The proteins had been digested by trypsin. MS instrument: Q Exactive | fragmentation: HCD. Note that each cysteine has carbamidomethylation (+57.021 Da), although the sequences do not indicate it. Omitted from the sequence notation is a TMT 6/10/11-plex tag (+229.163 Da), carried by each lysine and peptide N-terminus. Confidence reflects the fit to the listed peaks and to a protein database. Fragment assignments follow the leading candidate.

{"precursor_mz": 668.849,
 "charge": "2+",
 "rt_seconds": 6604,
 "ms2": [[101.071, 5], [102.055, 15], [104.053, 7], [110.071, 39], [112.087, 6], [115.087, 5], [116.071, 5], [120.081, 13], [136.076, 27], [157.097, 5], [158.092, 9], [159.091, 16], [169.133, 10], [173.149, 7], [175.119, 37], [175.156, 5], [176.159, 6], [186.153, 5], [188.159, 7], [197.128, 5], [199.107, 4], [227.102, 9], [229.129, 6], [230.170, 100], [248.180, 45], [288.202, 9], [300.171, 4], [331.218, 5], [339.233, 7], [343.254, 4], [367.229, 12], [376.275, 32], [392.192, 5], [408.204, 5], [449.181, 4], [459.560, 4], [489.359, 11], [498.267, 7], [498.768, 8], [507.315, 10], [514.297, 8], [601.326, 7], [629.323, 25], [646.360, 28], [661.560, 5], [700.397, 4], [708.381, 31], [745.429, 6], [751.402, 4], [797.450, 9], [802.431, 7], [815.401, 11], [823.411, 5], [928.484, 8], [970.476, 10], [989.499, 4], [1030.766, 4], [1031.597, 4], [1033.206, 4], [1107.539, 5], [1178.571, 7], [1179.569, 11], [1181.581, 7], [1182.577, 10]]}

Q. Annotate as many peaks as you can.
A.
110.07,H immonium
112.09,R-NH3 immonium
120.08,F immonium
136.08,Y immonium
158.09,y1-NH3
159.09,W immonium
175.12,y1
229.13,y2-NH3
230.17,cleaved tag
339.23,a1
367.23,b1
392.19,y3-NH3
408.20,b4++
449.18,int. FDW
514.30,b2
601.33,a3
629.32,b3
708.38,y5
815.40,b4
823.41,y6
928.48,b5
970.48,y7

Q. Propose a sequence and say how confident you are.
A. HFDWLYAR
ID confidence: 90%

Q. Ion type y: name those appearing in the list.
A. y1, y5, y6 and y7.

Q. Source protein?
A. Sorting nexin-18 (Snx18, Q91ZR2), residues 305 to 312.

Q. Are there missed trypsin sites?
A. None present.